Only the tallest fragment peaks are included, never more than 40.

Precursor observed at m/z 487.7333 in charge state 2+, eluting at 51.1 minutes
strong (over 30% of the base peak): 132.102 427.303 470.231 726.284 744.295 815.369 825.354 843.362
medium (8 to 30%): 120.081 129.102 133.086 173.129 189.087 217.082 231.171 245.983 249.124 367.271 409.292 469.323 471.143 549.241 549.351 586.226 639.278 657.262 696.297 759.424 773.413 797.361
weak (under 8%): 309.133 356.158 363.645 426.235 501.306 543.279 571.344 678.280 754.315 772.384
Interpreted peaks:
immonium F: 120.081
y1: 132.102
y2: 231.171
a2: 249.124
b7-H2O 2+: 363.645
b5: 586.226
b6: 657.262
b7-H2O: 726.284
b7: 744.295
a8: 815.369
b8-H2O: 825.354
b8: 843.362
Best candidate: FEGHDASVL (prob. 0.99)
Chemical formula: C43H63N11O15; Mass error: +1.6 ppm; Intensity explained: 54%; Bonds covered: 4 of 8; From protein: Transducin beta-like protein 3 (TBL3, Q12788); Location: 559-567; Precursor neutral mass: 973.452 Da; Residues whose order the peaks leave open: F1-D5

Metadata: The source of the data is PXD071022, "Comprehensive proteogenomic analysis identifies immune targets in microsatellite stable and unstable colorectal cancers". organism=Homo sapiens. Sample details: material: primary tumor tissue (colon); clinical group: colorectal adenocarcinoma; extract: HLA class I peptides (W6/32 immunoprecipitation). Was there a digestion step? No, the peptides were measured without protease treatment. Data were collected on Orbitrap Ascend.